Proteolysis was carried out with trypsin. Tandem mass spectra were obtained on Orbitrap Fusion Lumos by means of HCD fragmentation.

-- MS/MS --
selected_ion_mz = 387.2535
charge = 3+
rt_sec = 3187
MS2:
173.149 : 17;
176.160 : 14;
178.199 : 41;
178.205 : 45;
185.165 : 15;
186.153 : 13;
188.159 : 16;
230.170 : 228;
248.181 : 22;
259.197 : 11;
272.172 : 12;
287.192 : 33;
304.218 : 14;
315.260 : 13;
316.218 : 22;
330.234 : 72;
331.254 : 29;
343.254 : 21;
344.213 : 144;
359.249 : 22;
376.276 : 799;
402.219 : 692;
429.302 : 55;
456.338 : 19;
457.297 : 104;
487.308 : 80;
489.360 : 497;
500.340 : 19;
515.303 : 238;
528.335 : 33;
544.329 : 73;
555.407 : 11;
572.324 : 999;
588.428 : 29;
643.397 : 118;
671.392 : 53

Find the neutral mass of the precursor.
The neutral mass is 1158.739 Da, from (m/z − 1.00728) × 3.

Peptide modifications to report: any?
Affirmative: a TMT 6/10/11-plex tag on the N-terminus and a TMT 6/10/11-plex tag on K7.

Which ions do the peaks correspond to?
mz,ion
376.276,y1
489.360,y2
588.428,y3
287.192,b1
402.219,b2
515.303,b3
572.324,b4
671.392,b5
359.249,y1-NH3
259.197,a1
487.308,a3
544.329,a4
643.397,a5
230.170,intact tag

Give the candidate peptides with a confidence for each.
{"(+229.16)-GDLGVLK(+229.16)": 0.99}

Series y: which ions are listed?
y1, y2 and y3.

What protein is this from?
Murinoglobulin-1 (Mug1, P28665), residues 475 to 481 (other genes whose proteins hold it: 1).

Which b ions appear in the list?
b1, b2, b3, b4 and b5.

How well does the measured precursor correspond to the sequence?
The error is +0.7 ppm relative to the theoretical m/z of 387.2532.